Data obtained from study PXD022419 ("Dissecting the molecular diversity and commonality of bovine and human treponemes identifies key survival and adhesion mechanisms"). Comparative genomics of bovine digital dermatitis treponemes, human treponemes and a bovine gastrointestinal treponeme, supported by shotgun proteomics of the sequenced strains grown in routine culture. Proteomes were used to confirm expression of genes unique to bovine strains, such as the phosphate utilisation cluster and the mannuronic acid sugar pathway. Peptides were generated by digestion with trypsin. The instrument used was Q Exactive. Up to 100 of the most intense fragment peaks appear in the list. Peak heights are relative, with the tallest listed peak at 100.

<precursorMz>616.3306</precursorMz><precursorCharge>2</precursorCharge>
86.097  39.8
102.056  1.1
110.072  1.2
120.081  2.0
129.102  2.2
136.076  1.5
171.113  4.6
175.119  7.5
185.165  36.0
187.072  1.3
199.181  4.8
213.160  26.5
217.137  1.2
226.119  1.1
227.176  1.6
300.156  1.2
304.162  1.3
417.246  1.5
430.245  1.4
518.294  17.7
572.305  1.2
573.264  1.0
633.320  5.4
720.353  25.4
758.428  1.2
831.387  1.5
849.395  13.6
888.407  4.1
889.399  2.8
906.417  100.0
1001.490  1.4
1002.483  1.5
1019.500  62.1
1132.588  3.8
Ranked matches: {"VLIGESDTLER": "99%"}
Molecular formula: C52H90N14O20
Theoretical neutral mass: 1230.6456 Da
Backbone bonds with an ion: 10 of 10
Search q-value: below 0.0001
Protein: Aldehyde-alcohol dehydrogenase (adhE, A0A0B7H3C5)
Residues: 318-328
Residues the ladder does not order: none
Ion assignments: y8 at 906.42; y9 at 1019.50; L/I immonium at 86.10; a2 at 185.17; b2 at 213.16; y6 at 720.35; y4 at 518.29; y7 at 849.40; y1 at 175.12; y5 at 633.32; internal LI-CO at 199.18; internal IG at 171.11; y8-H2O at 888.41; y10 at 1132.59; internal LI at 227.18; y3 at 417.25; y9-NH3 at 1002.48; y7-H2O at 831.39; y9-H2O at 1001.49; y2 at 304.16; internal GE at 187.07; internal IGE at 300.16; E immonium at 102.06